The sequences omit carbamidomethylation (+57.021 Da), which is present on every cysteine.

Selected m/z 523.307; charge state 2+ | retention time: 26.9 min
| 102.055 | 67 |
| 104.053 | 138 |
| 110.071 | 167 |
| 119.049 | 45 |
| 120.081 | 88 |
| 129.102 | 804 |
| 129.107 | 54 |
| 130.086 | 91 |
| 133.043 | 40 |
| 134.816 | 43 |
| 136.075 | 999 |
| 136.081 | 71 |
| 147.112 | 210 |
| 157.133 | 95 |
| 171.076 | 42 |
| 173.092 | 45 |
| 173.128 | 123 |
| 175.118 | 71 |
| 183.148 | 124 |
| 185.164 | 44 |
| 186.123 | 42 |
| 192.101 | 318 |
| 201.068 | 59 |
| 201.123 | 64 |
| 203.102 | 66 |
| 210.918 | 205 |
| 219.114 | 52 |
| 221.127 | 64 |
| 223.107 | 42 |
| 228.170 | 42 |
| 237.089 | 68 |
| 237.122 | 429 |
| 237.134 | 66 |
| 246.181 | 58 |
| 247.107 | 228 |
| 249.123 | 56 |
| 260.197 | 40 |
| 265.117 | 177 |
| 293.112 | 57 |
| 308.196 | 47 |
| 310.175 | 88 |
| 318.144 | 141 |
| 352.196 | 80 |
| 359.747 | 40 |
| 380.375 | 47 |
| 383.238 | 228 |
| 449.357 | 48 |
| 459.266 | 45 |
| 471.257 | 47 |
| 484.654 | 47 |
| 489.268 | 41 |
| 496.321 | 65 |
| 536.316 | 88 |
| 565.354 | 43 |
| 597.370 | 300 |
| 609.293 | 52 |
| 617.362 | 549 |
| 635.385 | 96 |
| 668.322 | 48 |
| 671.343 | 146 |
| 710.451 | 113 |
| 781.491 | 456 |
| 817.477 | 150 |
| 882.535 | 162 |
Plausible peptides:
* YTAITLHVK (prob. 99%)
Elemental formula: C49H80N12O13 | Calculated mass: 1044.5968 Da | Matched intensity: 56% | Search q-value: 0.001 | Measured neutral mass: 1044.599 Da | Specificity: one end was not made by the enzyme | Stretches of unproven order: none
Matched peaks:
ion	m/z
imm H	110.071
y1-H2O	129.102
y1-NH3	130.086
imm Y	136.075
y1	147.112
int. TA	173.092
y2-H2O	228.170
a2	237.122
int. HV	237.134
y2	246.181
b2-H2O	247.107
b2	265.117
b3-H2O	318.144
int. TLH	352.196
y3	383.238
y4	496.321
y5	597.370
y6	710.451
y7	781.491
y8	882.535

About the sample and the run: Sample species: Actinia fragacea. Sample details: extract: SDT buffer protein extract, trypsin digest. Proteolysis was carried out with trypsin. Data were collected on Q Exactive HF.